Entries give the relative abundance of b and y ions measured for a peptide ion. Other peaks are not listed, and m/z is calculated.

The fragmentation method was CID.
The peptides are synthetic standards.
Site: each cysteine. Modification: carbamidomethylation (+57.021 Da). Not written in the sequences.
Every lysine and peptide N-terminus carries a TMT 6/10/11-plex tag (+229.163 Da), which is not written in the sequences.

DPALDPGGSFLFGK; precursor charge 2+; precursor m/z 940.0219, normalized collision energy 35
345.20	15	b_1
376.28	1	y_1
433.30	4	y_2
513.29	4	b_3
569.83	2	y_9^2
580.37	6	y_3
626.37	6	b_4
627.34	2	y_10^2
693.45	3	y_4
741.40	82	b_5
767.93	3	y_13^2
840.52	3	y_5
927.55	1	y_6
984.57	3	y_7
1041.59	2	y_8
1138.65	100	y_9
1253.67	6	y_10
1299.68	2	b_11
1366.76	2	y_11
1446.75	2	b_12
1534.85	11	y_13

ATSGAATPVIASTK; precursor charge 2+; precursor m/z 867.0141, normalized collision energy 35
301.21	9	b_1
376.28	13	y_1
402.26	8	b_2
477.32	11	y_2
489.29	10	b_3
546.31	14	b_4
564.36	26	y_3
617.35	28	b_5
635.39	30	y_4
688.38	41	b_6
716.91	2	y_13^2
748.48	18	y_5
789.43	86	b_7
847.55	3	y_6
944.60	100	y_7
985.55	19	b_9
1045.65	26	y_8
1098.64	17	b_10
1116.68	25	y_9
1169.67	16	b_11
1187.72	7	y_10
1244.74	14	y_11
1256.70	7	b_12
1331.77	13	y_12
1357.75	4	b_13
1432.82	17	y_13

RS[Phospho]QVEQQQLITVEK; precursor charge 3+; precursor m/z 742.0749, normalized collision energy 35
376.28	20	y_1
386.27	2	b_1
390.70	1	b_4^2
455.22	11	b_5^2
505.32	45	y_2
519.25	6	b_6^2
583.28	10	b_7^2
604.39	26	y_3
647.31	52	b_8^2
658.39	3	y_9^2
681.33	5	b_3
703.85	100	b_9^2
705.43	80	y_4
722.91	3	y_10^2
760.40	58	b_10^2
772.45	1	y_11^2
780.40	4	b_4
810.92	10	b_11^2
818.52	38	y_5
836.48	1	y_12^2
860.45	14	b_12^2
909.44	6	b_5
924.97	18	b_13^2
931.60	13	y_6
1037.50	4	b_6
1059.66	5	y_7
1165.56	1	b_7
1187.72	2	y_8
1315.78	2	y_9

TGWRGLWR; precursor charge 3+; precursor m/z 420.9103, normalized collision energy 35
175.12	26	y_1
331.22	8	b_1
344.21	17	y_5^2
361.20	32	y_2
365.71	48	b_4^2
388.24	31	b_2
394.22	12	b_5^2
437.25	46	y_6^2
450.77	49	b_6^2
465.76	6	y_7^2
474.28	12	y_3
531.30	100	y_4
543.81	65	b_7^2
574.32	29	b_3
900.53	3	b_6

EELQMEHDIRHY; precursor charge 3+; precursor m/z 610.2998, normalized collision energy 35
182.08	2	y_1
319.14	12	y_2
359.21	7	b_1
420.71	67	y_6^2
475.24	21	y_3
485.23	7	y_7^2
488.26	36	b_2
563.77	43	b_7^2
588.33	100	y_4
621.29	100	b_8^2
671.32	17	y_10^2
677.83	17	b_9^2
703.35	62	y_5
729.40	76	b_4
735.84	12	y_11^2
755.88	55	b_10^2
824.41	43	b_11^2
840.41	52	y_6
860.44	33	b_5
969.45	17	y_7
989.48	62	b_6
1100.49	7	y_8
1241.57	5	b_8

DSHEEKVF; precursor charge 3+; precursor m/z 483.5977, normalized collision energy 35
285.15	46	b_3^2
345.20	69	b_1
349.67	54	b_4^2
414.19	100	b_5^2
432.23	15	b_2
552.80	69	y_7^2
569.29	54	b_3
592.82	31	b_6^2
622.41	31	y_3
698.33	8	b_4
751.46	31	y_4
880.50	15	y_5

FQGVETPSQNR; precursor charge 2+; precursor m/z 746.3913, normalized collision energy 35
289.16	2	y_2
377.24	32	b_1
417.22	3	y_3
504.25	5	y_4
505.30	34	b_2
562.32	32	b_3
601.31	40	y_5
661.39	44	b_4
702.35	70	y_6
790.43	100	b_5
831.40	33	y_7
891.48	73	b_6
930.46	12	y_8
987.49	53	y_9
988.53	25	b_7
1075.56	8	b_8
1115.54	30	y_10
1203.62	9	b_9
1317.66	16	b_10

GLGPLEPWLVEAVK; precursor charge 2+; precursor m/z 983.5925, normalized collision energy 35
287.19	2	b_1
376.28	15	y_1
400.28	10	b_2
457.30	12	b_3
475.34	9	y_2
546.38	16	y_3
554.35	2	b_4
667.43	19	b_5
675.42	17	y_4
774.49	13	y_5
796.48	89	b_6
887.58	10	y_6
893.53	2	b_7
1073.66	4	y_7
1079.61	11	b_8
1170.71	100	y_8
1192.69	15	b_9
1291.76	13	b_10
1299.75	12	y_9
1412.84	2	y_10
1420.80	15	b_11
1491.84	10	b_12
1509.89	11	y_11
1566.91	15	y_12
1590.91	13	b_13
1679.99	2	y_13

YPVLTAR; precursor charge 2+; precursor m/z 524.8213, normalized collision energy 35
175.12	13	y_1
230.65	29	y_4^2
246.16	2	y_2
347.20	2	y_3
393.23	73	b_1
460.29	3	y_4
490.29	2	b_2
559.36	1	y_5
589.35	17	b_3
656.41	100	y_6
702.44	26	b_4
803.49	17	b_5
874.52	19	b_6

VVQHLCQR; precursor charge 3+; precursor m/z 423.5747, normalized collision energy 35
175.12	5	y_1
288.65	7	y_4^2
303.18	7	y_2
329.24	12	b_1
347.22	91	b_4^2
357.18	37	y_5^2
403.76	20	b_5^2
428.31	16	b_2
463.21	93	y_3
470.74	3	y_7^2
483.77	5	b_6^2
547.80	7	b_7^2
556.37	100	b_3
576.29	83	y_4
693.42	15	b_4
713.35	15	y_5